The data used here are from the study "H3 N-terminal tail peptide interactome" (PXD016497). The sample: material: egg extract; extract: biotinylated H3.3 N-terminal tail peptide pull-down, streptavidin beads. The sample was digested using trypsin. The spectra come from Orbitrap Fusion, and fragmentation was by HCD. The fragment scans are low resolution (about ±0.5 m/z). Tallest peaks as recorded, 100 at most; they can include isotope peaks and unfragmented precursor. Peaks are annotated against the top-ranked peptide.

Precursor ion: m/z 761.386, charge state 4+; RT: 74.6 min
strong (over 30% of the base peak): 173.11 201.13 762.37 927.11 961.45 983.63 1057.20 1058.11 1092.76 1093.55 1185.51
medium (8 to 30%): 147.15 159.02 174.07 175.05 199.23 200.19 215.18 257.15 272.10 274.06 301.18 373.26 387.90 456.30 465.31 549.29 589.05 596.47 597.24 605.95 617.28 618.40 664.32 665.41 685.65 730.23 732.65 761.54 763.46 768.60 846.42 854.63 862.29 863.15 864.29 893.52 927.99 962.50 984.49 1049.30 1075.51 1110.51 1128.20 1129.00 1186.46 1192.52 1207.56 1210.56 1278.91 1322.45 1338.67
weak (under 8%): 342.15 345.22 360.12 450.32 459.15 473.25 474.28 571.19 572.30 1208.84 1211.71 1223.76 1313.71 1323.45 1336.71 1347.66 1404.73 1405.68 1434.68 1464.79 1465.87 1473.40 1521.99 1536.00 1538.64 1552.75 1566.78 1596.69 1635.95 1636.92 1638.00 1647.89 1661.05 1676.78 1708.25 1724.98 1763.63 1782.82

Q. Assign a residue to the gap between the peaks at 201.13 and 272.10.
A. Between the peaks lies a gap of 70.97, matching alanine (A), for which the residue mass is 71.04.

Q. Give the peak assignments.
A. 159.02 Imm-W, 173.11 a2, 201.13 b2, 272.10 b3, 373.26 a4 or y6-H2O²⁺, 450.32 y3, 549.29 y4, 664.32 y5, 768.60 y13²⁺, 862.29 y15²⁺, 927.11 y16²⁺, 983.63 y17²⁺, 1057.20 y18²⁺, 1075.51 y9-H2O, 1092.76 y19²⁺, 1093.55 y9, 1128.20 y20²⁺, 1185.51 y21²⁺, 1207.56 y10, 1336.71 y11, 1434.68 b26²⁺, 1464.79 y12, 1536.00 y13, 1636.92 y14, 1638.00 y14 iso1

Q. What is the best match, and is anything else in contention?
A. SLAESWNAAFLESTAKENQTTVDVFKR
Estimated probability: 99%
Lower-ranked matches: none close

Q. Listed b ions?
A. b2, b3 and b26.

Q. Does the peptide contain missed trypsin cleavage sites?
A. 2; cleavage was missed after K16 and K26.

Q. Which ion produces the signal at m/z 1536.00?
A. Identity of m/z 1536.00: y13 - the last 13 residues (AKENQTTVDVFKR), charge 1+.

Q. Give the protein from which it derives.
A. GTP-binding protein Rheb (rheb.L, Q7ZYE5), residues 136 to 162.